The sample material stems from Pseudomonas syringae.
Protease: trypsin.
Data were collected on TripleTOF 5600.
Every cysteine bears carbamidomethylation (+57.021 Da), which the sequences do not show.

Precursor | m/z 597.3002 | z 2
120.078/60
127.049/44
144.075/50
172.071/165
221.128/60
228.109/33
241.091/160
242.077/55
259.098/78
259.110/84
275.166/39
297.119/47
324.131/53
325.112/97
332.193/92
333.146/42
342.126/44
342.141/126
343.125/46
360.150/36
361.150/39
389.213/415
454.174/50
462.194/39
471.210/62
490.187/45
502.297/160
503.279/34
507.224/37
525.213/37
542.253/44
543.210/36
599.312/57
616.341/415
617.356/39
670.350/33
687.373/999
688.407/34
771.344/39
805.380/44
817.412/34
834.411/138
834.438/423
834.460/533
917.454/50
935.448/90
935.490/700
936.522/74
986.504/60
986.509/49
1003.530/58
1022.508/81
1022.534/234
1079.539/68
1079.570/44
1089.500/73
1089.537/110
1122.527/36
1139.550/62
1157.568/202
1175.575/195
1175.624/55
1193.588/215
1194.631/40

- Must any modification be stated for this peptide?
  Nope.

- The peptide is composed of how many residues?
  Peptide length = 13 residues.

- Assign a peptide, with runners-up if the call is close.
  NGSTFANIGGGAK, secure

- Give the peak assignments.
  275.166: y3, 332.193: y4, 389.213: y5, 502.297: y6, 616.341: y7, 687.373: y8, 834.438: y9, 935.490: y10, 1022.534: y11, 1079.539: y12, 172.071: b2, 360.150: b4, 507.224: b5, 805.380: b8, 599.312: y7-NH3, 670.350: y8-NH3, 817.412: y9-NH3, 241.091: b3-H2O, 242.077: b3-NH3, 342.141: b4-H2O, 343.125: b4-NH3, 490.187: b5-NH3, 144.075: a2, 1193.588: parent, 120.078: immonium F

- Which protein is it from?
  OmpA family protein (YA0595_07895, A0AAW4DW74), residues 128 to 140.

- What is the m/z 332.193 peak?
  Assignment for m/z 332.193: y4, i.e. the last 4 residues (GGAK), charge 1+.